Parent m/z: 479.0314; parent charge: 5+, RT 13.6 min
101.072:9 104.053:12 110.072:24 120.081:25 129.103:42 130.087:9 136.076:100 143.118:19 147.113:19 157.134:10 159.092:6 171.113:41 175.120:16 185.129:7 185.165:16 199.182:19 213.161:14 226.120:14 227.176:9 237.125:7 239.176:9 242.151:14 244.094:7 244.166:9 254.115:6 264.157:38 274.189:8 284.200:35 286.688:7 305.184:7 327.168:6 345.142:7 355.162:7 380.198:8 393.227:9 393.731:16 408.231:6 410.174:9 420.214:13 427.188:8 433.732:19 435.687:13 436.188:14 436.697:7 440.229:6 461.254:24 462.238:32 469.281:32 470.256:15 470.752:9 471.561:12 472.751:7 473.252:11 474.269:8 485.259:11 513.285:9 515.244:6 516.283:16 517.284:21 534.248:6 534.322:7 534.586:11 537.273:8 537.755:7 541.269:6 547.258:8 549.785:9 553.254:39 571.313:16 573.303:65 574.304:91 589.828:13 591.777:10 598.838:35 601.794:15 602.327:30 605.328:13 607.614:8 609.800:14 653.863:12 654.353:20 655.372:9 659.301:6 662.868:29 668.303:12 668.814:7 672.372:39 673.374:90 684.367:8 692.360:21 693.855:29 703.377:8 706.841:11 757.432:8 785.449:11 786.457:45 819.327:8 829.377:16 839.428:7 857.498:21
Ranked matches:
* IIQDTYGGMGHHGGGAFSGKDASK (0.99)
Modified residues: none
Elemental formula: C102H155N31O34S
Mass error: +5.5 ppm
Share of listed intensity explained: 28%
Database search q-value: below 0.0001
From protein: S-adenosylmethionine synthase (metK, Q729A3)
Position in protein: 253-276
Neutral mass: 2390.121 Da
Peak labels:
147.113: y1
305.184: y3
420.214: y4
605.328: y6
692.360: y7
839.428: y8
541.269: y12(2+)
609.800: y13(2+)
706.841: y15(2+)
471.561: y15(3+)
515.244: y16(3+)
534.248: y17(3+)
829.377: y18(2+)
553.254: y18(3+)
607.614: y19(3+)
227.176: b2
470.256: b4
571.313: b5
129.103: y1-H2O
130.087: y1-NH3
199.182: a2
345.142: int(QDT)
101.072: imm Q
104.053: imm M
110.072: imm H
120.081: imm F
136.076: imm Y
534.586: y17(3+) M+1

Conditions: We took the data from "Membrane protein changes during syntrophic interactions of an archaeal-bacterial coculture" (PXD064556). The study covers Nitratidesulfovibrio vulgaris str. Hildenborough and Methanococcus maripaludis S2. The sample: material: whole cells; medium: CCMA medium, anaerobic, 37 °C; time: stationary phase. For digestion, trypsin was used. Spectra from Orbitrap Exploris 480, fragmentation method HCD.